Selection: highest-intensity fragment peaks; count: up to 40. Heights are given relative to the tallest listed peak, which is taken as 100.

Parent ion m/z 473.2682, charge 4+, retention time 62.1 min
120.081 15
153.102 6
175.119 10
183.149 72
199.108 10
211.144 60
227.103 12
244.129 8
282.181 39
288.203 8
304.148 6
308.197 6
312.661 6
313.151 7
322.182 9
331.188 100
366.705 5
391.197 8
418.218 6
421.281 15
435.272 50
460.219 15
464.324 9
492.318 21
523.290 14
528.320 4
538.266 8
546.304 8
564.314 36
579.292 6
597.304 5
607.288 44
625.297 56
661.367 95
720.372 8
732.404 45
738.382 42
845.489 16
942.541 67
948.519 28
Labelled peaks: 331.188 = y5²⁺ | 661.367 = y5 | 183.149 = LP-CO internal | 942.541 = y8 | 211.144 = LP internal | 625.297 = b5 | 435.272 = y3 | 732.404 = y6 | 607.288 = b5-H2O | 738.382 = b6 | 282.181 = PLA internal | 564.314 = y4 | 948.519 = b8 | 492.318 = PLPLA internal | 845.489 = y7 | 120.081 = immonium F | 421.281 = LPLP internal | 523.290 = b9²⁺ | 227.103 = b2-NH3 | 175.119 = y1 | 322.182 = y5-H2O²⁺ | 720.372 = b6-H2O | 546.304 = y4-H2O | 538.266 = b4 | 391.197 = b3 | 288.203 = y2 | 244.129 = b2 | 313.151 = b5²⁺ | 304.148 = b5-H2O²⁺ | 308.197 = PLP internal | 418.218 = b7²⁺ | 366.705 = y6²⁺ | 597.304 = a5 | 528.320 = y9²⁺
Best match: KDFFSLPLPLAPEFIR (99%)
Modifications: none | Precursor mass error: -0.7 ppm | Backbone bonds with an ion: 14 of 15 | Organism: Homo sapiens | Neutral mass: 1889.044 Da | Residues whose order the peaks leave open: K1-D2

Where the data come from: Source species: Homo sapiens. The peptides come from proteins digested with trypsin. Acquired with HCD fragmentation.